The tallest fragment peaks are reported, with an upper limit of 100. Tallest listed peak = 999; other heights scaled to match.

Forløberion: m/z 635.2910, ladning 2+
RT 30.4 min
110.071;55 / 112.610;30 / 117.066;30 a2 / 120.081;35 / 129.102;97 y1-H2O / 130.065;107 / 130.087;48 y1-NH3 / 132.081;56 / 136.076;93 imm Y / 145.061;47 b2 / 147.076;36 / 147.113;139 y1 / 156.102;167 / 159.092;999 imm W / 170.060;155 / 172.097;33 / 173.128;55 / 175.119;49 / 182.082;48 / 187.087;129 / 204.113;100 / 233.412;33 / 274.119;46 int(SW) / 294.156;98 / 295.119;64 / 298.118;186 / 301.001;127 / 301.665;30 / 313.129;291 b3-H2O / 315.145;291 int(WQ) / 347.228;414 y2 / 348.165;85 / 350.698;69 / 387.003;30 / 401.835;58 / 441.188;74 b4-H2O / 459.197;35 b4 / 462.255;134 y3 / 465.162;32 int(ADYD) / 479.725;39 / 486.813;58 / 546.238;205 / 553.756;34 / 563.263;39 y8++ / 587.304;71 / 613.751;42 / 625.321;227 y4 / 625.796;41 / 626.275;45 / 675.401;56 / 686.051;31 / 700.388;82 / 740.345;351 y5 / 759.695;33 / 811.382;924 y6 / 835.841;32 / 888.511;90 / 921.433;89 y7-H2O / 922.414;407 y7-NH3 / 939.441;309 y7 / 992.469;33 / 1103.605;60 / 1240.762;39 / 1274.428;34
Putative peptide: GSWQADYDK[+72.0211]K [probable]
Error: +0.1 ppm; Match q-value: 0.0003

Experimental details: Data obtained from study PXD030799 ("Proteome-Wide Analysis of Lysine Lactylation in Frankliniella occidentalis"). The sample was prepared from Frankliniella sp. BIOUG14947-G11. Sample conditions: material: whole insect; extract: anti-lactyllysine immunoaffinity enrichment. The proteins underwent trypsin digestion. Instrument: Q Exactive HF; fragmentation: HCD.